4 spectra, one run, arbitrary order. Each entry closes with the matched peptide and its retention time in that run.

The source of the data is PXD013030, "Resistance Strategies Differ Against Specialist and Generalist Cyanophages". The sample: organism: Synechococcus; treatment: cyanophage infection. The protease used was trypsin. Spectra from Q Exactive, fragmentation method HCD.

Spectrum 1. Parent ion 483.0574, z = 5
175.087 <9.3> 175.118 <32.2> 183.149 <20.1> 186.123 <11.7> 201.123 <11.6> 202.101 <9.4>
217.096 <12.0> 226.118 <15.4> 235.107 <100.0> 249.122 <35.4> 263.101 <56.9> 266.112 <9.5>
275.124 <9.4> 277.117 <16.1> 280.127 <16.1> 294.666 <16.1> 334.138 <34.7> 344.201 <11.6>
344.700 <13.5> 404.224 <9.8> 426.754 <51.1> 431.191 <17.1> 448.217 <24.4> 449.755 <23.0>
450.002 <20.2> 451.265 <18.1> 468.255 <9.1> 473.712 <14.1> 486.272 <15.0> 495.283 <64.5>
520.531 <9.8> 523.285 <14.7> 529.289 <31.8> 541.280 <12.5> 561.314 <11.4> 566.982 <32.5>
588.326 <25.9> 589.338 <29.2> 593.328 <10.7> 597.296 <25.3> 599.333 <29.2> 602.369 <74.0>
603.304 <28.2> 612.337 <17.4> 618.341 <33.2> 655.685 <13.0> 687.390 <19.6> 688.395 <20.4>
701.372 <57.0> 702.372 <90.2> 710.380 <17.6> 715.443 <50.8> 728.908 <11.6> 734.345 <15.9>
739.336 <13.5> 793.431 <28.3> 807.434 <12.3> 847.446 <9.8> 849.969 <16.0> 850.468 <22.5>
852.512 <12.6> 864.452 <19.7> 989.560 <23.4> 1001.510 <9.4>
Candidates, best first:
1) FDAPQGPIEVRPN(deam)HHISQIVR (prob. 95%)
Marked peaks: 175.118 y1, 201.123 int IS, 226.118 int PQ, 235.107 a2, 263.101 b2, 275.124 int HH, 334.138 b3, 426.754 y7²⁺, 431.191 b4, 468.255 int VRPN(deam), 486.272 y12³⁺, 495.283 y8²⁺, 529.289 y13³⁺, 566.982 y14³⁺, 597.296 b11-NH3²⁺, 599.333 y15³⁺, 618.341 y16³⁺, 715.443 y6, 728.908 y12²⁺, 793.431 y13²⁺, 849.969 y14²⁺, 850.468 y14²⁺ iso1, 989.560 y8
tR = 144.9 min

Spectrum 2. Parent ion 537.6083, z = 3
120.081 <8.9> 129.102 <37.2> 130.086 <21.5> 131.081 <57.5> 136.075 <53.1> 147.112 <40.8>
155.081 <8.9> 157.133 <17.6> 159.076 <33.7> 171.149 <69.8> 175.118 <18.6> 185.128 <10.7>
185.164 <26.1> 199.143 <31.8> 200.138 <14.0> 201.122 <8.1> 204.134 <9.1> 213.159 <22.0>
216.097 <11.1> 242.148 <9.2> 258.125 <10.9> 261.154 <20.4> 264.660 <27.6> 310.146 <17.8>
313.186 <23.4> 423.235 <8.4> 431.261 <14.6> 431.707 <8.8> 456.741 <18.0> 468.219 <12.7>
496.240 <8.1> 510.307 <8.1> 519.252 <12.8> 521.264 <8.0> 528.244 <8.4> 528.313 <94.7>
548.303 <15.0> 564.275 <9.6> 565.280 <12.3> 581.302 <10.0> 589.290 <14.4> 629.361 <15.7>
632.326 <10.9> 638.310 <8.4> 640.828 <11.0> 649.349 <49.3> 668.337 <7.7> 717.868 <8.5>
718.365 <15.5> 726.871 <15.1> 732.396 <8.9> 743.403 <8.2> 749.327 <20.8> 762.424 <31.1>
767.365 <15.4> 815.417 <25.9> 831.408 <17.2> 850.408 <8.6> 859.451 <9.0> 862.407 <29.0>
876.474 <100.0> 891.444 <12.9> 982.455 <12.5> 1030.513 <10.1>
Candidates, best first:
1) SATAHIGETNTPGLGGK (prob. 99%)
Marked peaks: 129.102 y1-H2O, 130.086 y1-NH3, 131.081 y3²⁺, 147.112 y1, 159.076 b2, 204.134 y2, 261.154 y3, 264.660 y6²⁺, 423.235 int TAHI, 431.261 y5, 468.219 b5, 528.313 y6, 581.302 b6, 629.361 y7, 640.828 y13²⁺, 717.868 y15-H2O²⁺, 718.365 y15-NH3²⁺, 726.871 y15²⁺, 743.403 y8, 767.365 b8, 850.408 b9-H2O, 982.455 b10, 1030.513 y11
tR = 87.5 min

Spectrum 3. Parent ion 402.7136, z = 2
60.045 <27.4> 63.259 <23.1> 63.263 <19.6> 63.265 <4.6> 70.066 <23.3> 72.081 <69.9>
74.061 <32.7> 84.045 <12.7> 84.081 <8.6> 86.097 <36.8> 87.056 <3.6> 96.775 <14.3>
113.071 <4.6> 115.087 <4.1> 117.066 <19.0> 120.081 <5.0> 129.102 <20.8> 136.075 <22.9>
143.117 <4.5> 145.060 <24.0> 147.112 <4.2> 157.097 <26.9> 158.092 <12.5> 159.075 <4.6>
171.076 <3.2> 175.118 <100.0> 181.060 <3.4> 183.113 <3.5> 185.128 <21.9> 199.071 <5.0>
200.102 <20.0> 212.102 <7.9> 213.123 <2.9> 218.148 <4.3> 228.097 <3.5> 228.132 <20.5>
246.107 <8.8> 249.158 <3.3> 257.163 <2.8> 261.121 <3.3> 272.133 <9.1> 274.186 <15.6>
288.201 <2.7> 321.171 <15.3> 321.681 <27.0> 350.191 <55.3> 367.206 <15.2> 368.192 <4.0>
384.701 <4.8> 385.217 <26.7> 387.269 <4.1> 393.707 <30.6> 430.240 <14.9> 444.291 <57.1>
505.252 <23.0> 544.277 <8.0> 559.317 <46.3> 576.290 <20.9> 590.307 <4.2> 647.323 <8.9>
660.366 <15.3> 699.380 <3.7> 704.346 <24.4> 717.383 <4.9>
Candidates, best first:
1) SGTDGLVR (prob. 99%)
Marked peaks: 60.045 a1, 72.081 imm V, 74.061 imm T, 86.097 imm L/I, 117.066 a2, 145.060 b2, 158.092 y1-NH3, 159.075 int GT, 175.118 y1, 228.097 b3-H2O, 246.107 b3, 257.163 y2-NH3, 274.186 y2, 321.681 y6-H2O²⁺, 350.191 y7-H2O²⁺, 387.269 y3, 393.707 precursor-H2O²⁺, 444.291 y4, 559.317 y5, 660.366 y6, 699.380 y7-H2O, 717.383 y7
tR = 66.5 min

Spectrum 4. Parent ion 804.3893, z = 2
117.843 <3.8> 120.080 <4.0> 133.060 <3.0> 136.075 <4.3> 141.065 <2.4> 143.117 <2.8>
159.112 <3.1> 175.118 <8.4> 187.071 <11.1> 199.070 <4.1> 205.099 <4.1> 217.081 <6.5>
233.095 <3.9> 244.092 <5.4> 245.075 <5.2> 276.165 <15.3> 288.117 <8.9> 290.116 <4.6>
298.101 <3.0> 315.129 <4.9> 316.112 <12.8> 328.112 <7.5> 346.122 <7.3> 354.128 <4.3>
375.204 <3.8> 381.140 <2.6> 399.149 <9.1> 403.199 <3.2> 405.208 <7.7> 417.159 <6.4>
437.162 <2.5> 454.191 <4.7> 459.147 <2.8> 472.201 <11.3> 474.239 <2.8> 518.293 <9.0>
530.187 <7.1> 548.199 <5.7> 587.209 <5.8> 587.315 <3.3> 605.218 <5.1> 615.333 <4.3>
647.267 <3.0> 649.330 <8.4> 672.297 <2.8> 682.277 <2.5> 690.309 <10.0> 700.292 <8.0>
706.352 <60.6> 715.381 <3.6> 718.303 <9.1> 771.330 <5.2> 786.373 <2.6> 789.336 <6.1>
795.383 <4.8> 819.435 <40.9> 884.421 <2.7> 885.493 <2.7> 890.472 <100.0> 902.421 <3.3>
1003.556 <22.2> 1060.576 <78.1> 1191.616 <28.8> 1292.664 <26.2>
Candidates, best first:
1) AN(deam)ETMGIALGMIETR (prob. 98%)
Marked peaks: 175.118 y1, 187.071 b2, 205.099 int TM-CO, 217.081 int N(deam)E-CO, 233.095 int TM, 245.075 int N(deam)E, 276.165 y2, 288.117 a3, 290.116 int TMG, 298.101 b3-H2O, 316.112 b3, 328.112 int N(deam)ET-H2O, 346.122 int N(deam)ET, 399.149 b4-H2O, 403.199 int TMGI, 405.208 y3, 417.159 b4, 518.293 y4, 530.187 b5-H2O, 548.199 b5, 587.209 b6-H2O, 605.218 b6, 649.330 y5, 690.309 a7, 700.292 b7-H2O, 706.352 y6, 718.303 b7, 771.330 b8-H2O, 789.336 b8, 795.383 precursor-H2O²⁺, 819.435 y7, 884.421 b9-H2O, 890.472 y8, 902.421 b9, 1003.556 y9, 1060.576 y10, 1191.616 y11, 1292.664 y12
tR = 212.1 min